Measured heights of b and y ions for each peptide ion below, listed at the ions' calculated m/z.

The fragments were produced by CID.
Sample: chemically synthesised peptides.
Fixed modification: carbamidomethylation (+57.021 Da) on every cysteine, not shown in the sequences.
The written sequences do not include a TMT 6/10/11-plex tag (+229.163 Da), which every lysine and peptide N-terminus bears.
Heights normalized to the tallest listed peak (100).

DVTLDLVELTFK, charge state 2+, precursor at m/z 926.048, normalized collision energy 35
773.42 100 b5
1078.67 60 y7
866.52 45 y5
1114.62 37 b8
985.58 36 b7
886.51 35 b6
737.48 33 y4
965.59 28 y6
624.39 27 y3
1193.70 25 y8
523.34 22 y2
1227.70 21 b9
376.28 19 y1
1407.83 17 y10
345.20 15 b1
545.31 15 b3
444.27 13 b2
658.40 13 b4
1306.78 11 y9
1506.90 8 y11
1328.75 7 b10
1475.82 2 b11
653.89 1 y9 2+

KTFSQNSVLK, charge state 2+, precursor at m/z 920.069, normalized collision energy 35
376.28 100 y1
1252.71 96 y9
1463.86 88 b9
587.43 78 b1
489.36 73 y2
1350.78 67 b8
675.46 51 y4
1004.59 43 y7
626.36 42 b7 2+
1251.71 42 b7
1151.66 36 y8
588.43 34 y3
835.54 34 b3
732.43 33 b9 2+
789.50 31 y5
1050.63 30 b5
688.48 28 b2
1164.68 28 b6
582.84 24 b6 2+
525.82 3 b5 2+
576.33 3 y8 2+
502.80 1 y7 2+
922.58 1 b4

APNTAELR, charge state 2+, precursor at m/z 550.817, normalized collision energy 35
813.43 100 b6
288.20 80 y2
800.43 44 y7
301.21 26 b1
926.51 12 b7
684.39 11 b5
175.12 10 y1
512.30 5 b3
613.35 5 b4
398.26 3 b2
488.28 3 y4
400.72 2 y7 2+
589.33 2 y5
417.25 1 y3
703.37 1 y6

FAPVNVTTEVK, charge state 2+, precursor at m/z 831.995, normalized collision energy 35
1215.71 100 y9
448.28 44 b2
377.24 31 b1
1286.75 29 y10
806.48 27 y5
376.28 21 y1
475.34 21 y2
1188.65 20 b9
758.44 17 b5
1287.71 16 b10
1019.59 15 y7
857.51 13 b6
905.55 11 y6
644.40 10 b4
705.43 10 y4
604.39 8 y3
958.56 7 b7
1059.60 4 b8
1118.66 4 y8
545.33 3 b3
643.88 3 y10 2+
608.36 1 y9 2+

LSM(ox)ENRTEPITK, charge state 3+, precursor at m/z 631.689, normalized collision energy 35
594.35 100 y8 2+
603.80 83 b8 2+
687.46 83 y4
706.36 17 b4

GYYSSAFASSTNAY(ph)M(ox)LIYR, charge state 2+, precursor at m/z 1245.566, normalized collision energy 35
1076.53 100 b8
1163.56 98 b9
1005.49 81 b7
858.42 68 b6
1139.50 49 y8
1414.61 47 y11
787.38 40 b5
1327.58 40 y10
613.32 38 b3
1632.71 36 y13
1025.45 35 y7
1485.64 30 y12
700.35 29 b4
1465.68 25 b12
954.42 22 y6
1877.81 20 y16
1351.64 19 b11
1536.72 19 b13
1703.75 19 y14
450.26 18 b2
1020.94 17 y17 2+
1779.75 16 b14
1250.59 14 b10
564.35 12 y4
711.39 12 y5
743.33 12 y12 2+
939.41 12 y16 2+
1102.47 11 y18 2+
895.89 10 y15 2+
451.27 9 y3
1790.78 9 y15
816.86 8 y13 2+
620.78 7 y9 2+
664.29 5 y10 2+
707.81 5 y11 2+
852.38 3 y14 2+
1926.78 1 b15

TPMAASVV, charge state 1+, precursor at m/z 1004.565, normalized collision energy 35
887.49 100 b7
788.42 67 b6
701.39 51 b5
630.35 28 b4
674.35 28 y7
559.31 16 b3
331.22 11 b1